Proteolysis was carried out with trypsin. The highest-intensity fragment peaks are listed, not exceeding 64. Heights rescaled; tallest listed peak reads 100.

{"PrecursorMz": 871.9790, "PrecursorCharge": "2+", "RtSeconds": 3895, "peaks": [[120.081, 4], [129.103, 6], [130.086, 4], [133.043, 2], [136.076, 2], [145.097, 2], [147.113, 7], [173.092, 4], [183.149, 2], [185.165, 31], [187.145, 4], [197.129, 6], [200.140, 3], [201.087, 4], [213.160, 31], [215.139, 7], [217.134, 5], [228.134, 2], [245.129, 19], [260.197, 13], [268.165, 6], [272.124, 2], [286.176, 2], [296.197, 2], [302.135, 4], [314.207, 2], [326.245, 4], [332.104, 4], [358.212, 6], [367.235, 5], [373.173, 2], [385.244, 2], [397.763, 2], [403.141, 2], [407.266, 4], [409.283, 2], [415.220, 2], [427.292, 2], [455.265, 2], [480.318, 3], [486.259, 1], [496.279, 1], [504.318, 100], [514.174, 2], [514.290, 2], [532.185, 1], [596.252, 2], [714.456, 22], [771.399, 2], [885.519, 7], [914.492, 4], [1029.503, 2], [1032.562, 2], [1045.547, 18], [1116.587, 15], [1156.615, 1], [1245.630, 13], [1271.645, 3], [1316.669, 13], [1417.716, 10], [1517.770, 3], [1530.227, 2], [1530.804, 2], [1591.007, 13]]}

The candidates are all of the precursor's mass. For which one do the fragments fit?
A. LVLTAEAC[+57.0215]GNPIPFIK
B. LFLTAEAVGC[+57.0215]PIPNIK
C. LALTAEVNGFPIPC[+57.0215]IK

A: LVLTAEAC[+57.0215]GNPIPFIK. How many b and y ions does each candidate match? 16 for A, 2 for B and 3 for C.

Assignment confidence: almost certain
Fragment annotation: y4 (504.32), a2 (185.17), b2 (213.16), y6 (714.46), int. PF (245.13), y9 (1045.55), y10 (1116.59), y11 (1245.63), y2 (260.20), y12 (1316.67), y13 (1417.72), int. LT (215.14), y1 (147.11), y8 (885.52), int. IPF (358.21), int. LTA-H2O (268.17), y1-H2O (129.10), int. LT-H2O (197.13), int. PF-CO (217.13), b3 (326.25), y3 (407.27), int. C[+57.0215]GN (332.10), int. AE (201.09), int. TAE (302.14), int. LT-CO (187.15), y1-NH3 (130.09), imm(F) (120.08), int. TA (173.09), b5-H2O (480.32), int. VLT-H2O (296.20), y14 (1530.80), int. AC[+57.0215]GN (403.14), imm(C(cam)) (133.04), int. TA-CO (145.10), int. LTAE (415.22), int. LTA (286.18), b10 (1029.50), int. PIPF (455.27), int. VLTA (385.24), int. VLT (314.21), int. AEA (272.12), b4-H2O (409.28), b4 (427.29), int. TAEA (373.17)